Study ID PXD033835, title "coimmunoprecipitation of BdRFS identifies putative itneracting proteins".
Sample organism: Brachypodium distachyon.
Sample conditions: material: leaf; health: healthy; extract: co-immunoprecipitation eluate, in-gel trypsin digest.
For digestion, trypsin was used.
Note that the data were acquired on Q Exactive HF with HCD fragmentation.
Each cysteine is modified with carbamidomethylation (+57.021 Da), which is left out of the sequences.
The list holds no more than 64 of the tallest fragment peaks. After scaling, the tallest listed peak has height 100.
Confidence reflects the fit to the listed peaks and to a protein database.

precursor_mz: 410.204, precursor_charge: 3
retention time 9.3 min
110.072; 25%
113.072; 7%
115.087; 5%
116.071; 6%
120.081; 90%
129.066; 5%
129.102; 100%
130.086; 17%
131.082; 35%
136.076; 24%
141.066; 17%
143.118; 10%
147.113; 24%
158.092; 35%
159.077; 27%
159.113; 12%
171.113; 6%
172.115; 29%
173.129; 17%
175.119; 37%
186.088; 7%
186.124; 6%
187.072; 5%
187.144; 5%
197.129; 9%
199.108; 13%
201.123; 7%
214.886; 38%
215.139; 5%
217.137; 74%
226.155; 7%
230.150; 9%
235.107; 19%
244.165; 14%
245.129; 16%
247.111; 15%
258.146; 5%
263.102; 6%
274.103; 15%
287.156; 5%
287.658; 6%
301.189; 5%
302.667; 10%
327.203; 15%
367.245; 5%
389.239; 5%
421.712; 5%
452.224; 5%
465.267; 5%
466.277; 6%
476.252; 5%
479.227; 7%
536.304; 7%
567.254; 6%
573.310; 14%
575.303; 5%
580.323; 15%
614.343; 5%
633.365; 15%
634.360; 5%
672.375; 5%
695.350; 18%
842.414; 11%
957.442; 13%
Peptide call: ISADFDNYRK (confidence 99%)
PTMs: none
Molecular formula: C54H81N15O18
Matched intensity: 38%
Bonds covered: 7 of 9
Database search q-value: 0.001
Protein match: GrpE protein homolog (LOC100822460, I1IBH9)
Residues whose order the peaks leave open: I1-S2, Y8-R9
Fragment annotation:
y1-H2O 129.102
immonium F 120.081
y1 147.113
immonium Y 136.076
y5 695.350
y1-NH3 130.086
a2 173.129
y4 580.323
internal SAD 274.103
a3 244.165
y7 957.442
y6 842.414
b2 201.123
y7++ 479.227
y3 466.277
y6++ 421.712